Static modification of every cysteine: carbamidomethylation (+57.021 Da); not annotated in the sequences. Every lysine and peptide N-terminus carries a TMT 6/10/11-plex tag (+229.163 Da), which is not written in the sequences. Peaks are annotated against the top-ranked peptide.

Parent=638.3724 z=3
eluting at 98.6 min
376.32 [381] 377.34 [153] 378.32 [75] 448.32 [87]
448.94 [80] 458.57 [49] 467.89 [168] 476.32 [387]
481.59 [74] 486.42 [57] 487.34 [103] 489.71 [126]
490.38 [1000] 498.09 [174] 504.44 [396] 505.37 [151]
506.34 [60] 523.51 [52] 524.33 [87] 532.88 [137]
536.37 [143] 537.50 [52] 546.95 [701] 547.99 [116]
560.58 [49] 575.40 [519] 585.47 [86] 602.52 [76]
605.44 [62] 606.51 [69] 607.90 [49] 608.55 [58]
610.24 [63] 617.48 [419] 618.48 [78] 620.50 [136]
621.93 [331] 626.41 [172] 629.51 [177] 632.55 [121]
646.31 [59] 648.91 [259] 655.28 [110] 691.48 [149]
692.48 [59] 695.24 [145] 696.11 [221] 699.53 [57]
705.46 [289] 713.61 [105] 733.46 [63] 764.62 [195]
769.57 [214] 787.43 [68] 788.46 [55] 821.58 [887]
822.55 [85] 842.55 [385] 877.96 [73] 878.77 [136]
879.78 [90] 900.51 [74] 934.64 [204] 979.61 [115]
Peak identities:
- 376.32: y1 +K
- 504.44: y2 +Q
- 617.48: y3 +L
- 764.62: y4 +F
- 821.58: y5 +G
- 934.64: y6 +L
- 467.89: y6(2+)
- 536.37: y7(2+) +H
- 585.47: b3 +QNI
- 842.55: b5 +QE
- 979.61: b6 +H
- 490.38: b6(2+)
- 546.95: b7(2+) +L
- 575.40: b8(2+) +G
- 648.91: b9(2+) +F
- 705.46: b10(2+) +L
- 486.42: y2-H2O
- 487.34: y2-NH3
- 769.57: b11(2+) or y11-H2O(2+)
- 632.55: precursor-H2O(3+)
- 505.37: y2 isotope
- 618.48: y3 isotope
- 822.55: y5 isotope
Leading candidate: QNIQEHLGFLQK
Reliability: confident, 99%
Also possible: -
Monoisotopic mass: 1912.0936 Da
Share of listed intensity explained: 61%
Bond coverage: 8 of 11
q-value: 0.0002
Protein's organism: Homo sapiens
Measured neutral mass: 1912.095 Da

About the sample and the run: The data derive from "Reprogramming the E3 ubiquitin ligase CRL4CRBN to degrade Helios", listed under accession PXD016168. The analysed material came from Homo sapiens. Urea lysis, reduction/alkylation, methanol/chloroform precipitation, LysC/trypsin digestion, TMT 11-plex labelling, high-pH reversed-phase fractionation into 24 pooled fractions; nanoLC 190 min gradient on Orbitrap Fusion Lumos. Experimental condition: run type: fraction series; strain: Jurkat; material: cells; health: T-cell acute lymphoblastic leukemia cell line; time: 4 hours; tmt channels: vehicle (DMSO) x3, ALV1 1 µM, ALV2 1 µM; fraction: 18. Cleaved with trypsin. How were the spectra acquired? On Orbitrap Fusion Lumos, using CID. Low-resolution MS/MS; allow 0.5 m/z on fragment masses.